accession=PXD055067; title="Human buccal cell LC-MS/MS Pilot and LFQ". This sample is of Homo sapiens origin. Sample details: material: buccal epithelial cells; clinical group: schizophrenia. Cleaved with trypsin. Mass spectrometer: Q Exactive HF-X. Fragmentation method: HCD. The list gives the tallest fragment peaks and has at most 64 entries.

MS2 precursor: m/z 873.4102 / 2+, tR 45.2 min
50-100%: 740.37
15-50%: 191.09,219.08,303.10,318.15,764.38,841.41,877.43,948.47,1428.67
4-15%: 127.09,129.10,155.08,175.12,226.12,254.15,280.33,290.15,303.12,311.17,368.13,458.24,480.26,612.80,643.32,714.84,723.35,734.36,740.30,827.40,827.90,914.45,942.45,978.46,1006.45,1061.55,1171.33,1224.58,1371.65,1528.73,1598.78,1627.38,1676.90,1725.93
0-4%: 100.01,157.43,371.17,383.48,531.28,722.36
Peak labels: 175.12 (y1); 480.26 (y4); 643.32 (y5); 740.37 (y6); 877.43 (y7); 948.47 (y8); 1061.55 (y9); 531.28 (y9^2+); 1224.58 (y10); 612.80 (y10^2+); 1371.65 (y11); 1428.67 (y12); 714.84 (y12^2+); 764.38 (y13^2+); 1598.78 (y14); 219.08 (b2); 318.15 (b3); 1006.45 (b9); 722.36 (y6-H2O); 723.35 (y6-NH3); 155.08 (b2-CH4SO); 254.15 (b3-CH4SO); 311.17 (b4-CH4SO); 458.24 (b5-CH4SO); 942.45 (b9-CH4SO); 191.09 (a2); 290.15 (a3); 978.46 (a9); 841.41 (precursor-CH4SO^2+); 368.13 (int. GFM[Dioxidation])
Plausible peptides: {"M[Oxidation]AVGFM[Dioxidation]LAHPYGFTR": "high"}
Modifications: oxidation on M1 and dioxidation on M6
Elemental formula: C79H116N20O21S2
Monoisotopic mass: 1744.8065 Da
Error: -0.4 ppm
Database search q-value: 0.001
Measured neutral mass: 1744.806 Da